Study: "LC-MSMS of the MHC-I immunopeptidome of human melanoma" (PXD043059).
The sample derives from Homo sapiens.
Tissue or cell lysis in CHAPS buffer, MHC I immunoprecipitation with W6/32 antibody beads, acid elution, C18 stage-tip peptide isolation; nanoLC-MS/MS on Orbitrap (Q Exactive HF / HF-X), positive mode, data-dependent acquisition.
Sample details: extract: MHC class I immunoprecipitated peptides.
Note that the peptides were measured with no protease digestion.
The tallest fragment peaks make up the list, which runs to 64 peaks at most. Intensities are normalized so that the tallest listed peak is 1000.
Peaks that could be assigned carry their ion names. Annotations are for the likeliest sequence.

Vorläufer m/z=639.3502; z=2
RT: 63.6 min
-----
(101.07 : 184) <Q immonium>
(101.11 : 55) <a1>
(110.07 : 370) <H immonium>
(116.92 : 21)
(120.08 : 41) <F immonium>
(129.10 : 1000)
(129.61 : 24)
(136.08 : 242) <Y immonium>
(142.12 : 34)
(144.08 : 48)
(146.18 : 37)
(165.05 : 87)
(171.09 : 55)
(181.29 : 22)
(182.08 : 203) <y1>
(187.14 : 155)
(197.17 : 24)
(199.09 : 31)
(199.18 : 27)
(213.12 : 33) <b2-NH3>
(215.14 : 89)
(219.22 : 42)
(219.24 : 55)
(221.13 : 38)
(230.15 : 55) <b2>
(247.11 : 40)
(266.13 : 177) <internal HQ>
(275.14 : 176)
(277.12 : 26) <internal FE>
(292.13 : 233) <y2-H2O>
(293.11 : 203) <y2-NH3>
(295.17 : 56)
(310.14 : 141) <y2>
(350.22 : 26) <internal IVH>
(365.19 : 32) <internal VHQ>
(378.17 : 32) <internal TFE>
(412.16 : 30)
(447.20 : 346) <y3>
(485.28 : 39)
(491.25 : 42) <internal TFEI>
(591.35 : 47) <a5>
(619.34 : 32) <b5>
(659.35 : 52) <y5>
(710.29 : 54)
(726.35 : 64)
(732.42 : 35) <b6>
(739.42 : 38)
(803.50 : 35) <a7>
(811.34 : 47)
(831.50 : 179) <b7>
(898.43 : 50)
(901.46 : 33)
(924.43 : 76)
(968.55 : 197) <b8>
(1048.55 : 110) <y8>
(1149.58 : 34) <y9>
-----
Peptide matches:
  KTFEIIVHQY, probability 99%
Modifications: none
Molecular formula: C61H92N14O16
Monoisotopic mass: 1276.6816 Da
Error: +3.3 ppm
Share of listed intensity explained: 56%
Backbone bonds with an ion: 7 of 9